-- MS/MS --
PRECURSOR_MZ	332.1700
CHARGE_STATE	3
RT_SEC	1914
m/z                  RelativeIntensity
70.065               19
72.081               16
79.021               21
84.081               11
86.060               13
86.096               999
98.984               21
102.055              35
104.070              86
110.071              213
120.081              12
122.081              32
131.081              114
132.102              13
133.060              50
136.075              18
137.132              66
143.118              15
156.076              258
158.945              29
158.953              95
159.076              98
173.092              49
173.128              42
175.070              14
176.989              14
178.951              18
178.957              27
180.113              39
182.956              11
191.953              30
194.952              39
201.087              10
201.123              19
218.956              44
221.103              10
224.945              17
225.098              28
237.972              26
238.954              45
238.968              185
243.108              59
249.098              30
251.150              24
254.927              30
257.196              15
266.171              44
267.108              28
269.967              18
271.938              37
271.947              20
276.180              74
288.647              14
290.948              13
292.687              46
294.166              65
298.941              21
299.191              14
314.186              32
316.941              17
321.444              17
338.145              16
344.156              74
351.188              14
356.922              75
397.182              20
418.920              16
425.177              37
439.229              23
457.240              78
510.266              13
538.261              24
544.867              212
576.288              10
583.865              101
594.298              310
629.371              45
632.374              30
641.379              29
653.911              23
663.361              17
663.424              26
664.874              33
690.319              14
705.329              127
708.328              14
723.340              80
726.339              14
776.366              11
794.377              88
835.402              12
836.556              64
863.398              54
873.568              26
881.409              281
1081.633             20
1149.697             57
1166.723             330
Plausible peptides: {"ISAEHLTSH": "99%"}
Mods: none
Theoretical neutral mass: 993.4880 Da
Precursor mass error: +0.2 ppm
Matched intensity: 55%
Cleavages seen: 8 of 8
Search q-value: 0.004
Source protein: Muscleblind-like protein 1 (MBNL1, Q9NR56)
Residues: 374-382
Neutral mass: 993.488 Da
Ions assigned: 156.076 [y1+], 243.108 [y2+], 344.156 [y3+], 457.240 [y4+], 594.298 [y5+], 723.340 [y6+], 794.377 [y7+], 881.409 [y8+], 201.123 [b2+], 538.261 [b5+], 225.098 [y2-H2O+], 439.229 [y4-H2O+], 576.288 [y5-H2O+], 288.647 [y5-H2O++], 705.329 [y6-H2O+], 776.366 [y7-H2O+], 863.398 [y8-H2O+], 173.128 [a2+], 510.266 [a5+], 131.081 [int SA-CO], 159.076 [int SA], 173.092 [int AE-CO], 201.087 [int AE], 249.098 [int EH-H2O], 251.150 [int HL], 267.108 [int EH], 338.145 [int AEH], 425.177 [int SAEH], 86.096 [imm. L/I], 102.055 [imm. E], 110.071 [imm. H]

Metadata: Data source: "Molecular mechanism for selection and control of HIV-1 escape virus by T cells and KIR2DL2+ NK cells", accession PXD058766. Organisms in this study: Homo sapiens and Human immunodeficiency virus 1. HLA class I-peptide complexes immunoprecipitated with W6/32 from infected cells, acid-eluted, RP-HPLC pre-fractionated into odd/even pools; nanoLC C18 60 min gradient, Q Exactive HF-X DDA, HCD. The sample: strain: CD4.221-C*12:02; material: B lymphoblastoid cells; treatment: HIV-1 NL4-3 infection; genotype: virus wild type; time: 3 days post infection; extract: HLA class I peptides (W6/32 immunoprecipitation); fraction: even fraction pool. Digestion protocol: none (no protease).